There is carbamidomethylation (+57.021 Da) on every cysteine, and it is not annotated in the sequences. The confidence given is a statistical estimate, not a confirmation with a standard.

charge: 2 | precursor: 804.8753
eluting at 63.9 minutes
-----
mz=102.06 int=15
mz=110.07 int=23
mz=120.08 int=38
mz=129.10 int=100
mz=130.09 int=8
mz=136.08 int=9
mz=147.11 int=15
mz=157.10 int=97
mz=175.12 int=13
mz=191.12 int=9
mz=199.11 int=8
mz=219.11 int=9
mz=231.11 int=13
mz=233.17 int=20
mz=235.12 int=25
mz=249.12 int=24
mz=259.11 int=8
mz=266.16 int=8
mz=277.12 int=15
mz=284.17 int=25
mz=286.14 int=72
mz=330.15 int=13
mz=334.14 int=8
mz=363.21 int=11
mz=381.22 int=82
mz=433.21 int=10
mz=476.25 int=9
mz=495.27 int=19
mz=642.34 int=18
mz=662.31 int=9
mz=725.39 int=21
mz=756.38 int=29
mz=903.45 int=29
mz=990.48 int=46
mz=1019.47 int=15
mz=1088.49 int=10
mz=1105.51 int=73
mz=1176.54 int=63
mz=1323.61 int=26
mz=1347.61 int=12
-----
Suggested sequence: GVEFADSFNFNPHK
Conf.: 0.99
Alternatives: -
PTMs: none
Molecular formula: C74H101N19O22
Calculated mass: 1607.7369 Da
Error: -0.5 ppm
Matched intensity: 87%
Bond coverage: 12 of 13
Source protein: Aromatic-L-amino-acid decarboxylase (DDC, P20711)
Protein's organism: Homo sapiens
Order taken from the database: G1-V2
Assignments: y1 at 147.11, y2 at 284.17, y3 at 381.22, y4 at 495.27, y5 at 642.34, y6 at 756.38, y7 at 903.45, y8 at 990.48, y9 at 1105.51, y10 at 1176.54, y11 at 1323.61, y11++ at 662.31, b2 at 157.10, b3 at 286.14, b4 at 433.21, y1-NH3 at 130.09, y2-H2O at 266.16, y3-H2O at 363.21, y9-NH3 at 1088.49, a2 at 129.10, FA-CO internal at 191.12, FA internal at 219.11, PH internal at 235.12, EF-CO internal at 249.12, EF-H2O internal at 259.11, EF internal at 277.12, FAD internal at 334.14, Imm-E at 102.06, Imm-H at 110.07, Imm-F at 120.08

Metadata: Organism(s): Homo sapiens. Recorded for this sample: material: kidney tissue; method: LC-MS/MS, Q Exactive HF. How were the ions fragmented? By HCD.